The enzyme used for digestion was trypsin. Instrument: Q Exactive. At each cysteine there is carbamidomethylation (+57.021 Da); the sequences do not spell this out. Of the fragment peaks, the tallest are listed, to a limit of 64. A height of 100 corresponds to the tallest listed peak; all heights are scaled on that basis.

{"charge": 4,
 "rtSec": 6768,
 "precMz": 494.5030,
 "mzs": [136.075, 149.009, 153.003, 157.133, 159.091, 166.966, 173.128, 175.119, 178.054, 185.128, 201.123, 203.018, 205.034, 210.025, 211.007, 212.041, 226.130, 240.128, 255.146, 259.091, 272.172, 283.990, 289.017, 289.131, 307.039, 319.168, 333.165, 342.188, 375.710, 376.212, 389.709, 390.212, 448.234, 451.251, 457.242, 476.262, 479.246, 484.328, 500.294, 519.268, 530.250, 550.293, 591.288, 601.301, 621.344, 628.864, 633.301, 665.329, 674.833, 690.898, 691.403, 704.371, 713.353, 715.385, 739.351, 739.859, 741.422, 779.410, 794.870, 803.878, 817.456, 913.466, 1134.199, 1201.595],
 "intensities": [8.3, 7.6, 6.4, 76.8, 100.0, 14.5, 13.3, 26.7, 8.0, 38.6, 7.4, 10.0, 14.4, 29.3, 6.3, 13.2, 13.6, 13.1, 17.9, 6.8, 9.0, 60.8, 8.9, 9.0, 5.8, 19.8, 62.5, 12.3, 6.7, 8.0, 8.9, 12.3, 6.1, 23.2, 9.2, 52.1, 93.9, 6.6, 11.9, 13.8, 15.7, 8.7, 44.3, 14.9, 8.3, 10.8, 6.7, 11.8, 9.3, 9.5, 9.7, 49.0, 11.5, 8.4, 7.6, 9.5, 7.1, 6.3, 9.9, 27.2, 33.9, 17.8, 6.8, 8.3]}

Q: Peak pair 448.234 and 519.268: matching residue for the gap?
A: The residue matching the gap of 71.034 is alanine (A), residue mass 71.037.

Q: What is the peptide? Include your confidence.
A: ALAIEEFCKSLGHACIR [very high, 99%]

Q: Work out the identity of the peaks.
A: 175.12 [y1]; 448.23 [y3]; 519.27 [y4]; 713.35 [y6]; 913.47 [y8]; 457.24 [y8++]; 1201.60 [y10]; 601.30 [y10++]; 674.83 [y11++]; 739.35 [y12++]; 803.88 [y13++]; 185.13 [b2]; 794.87 [y13-H2O++]; 157.13 [a2]; 739.86 [y12++ iso1]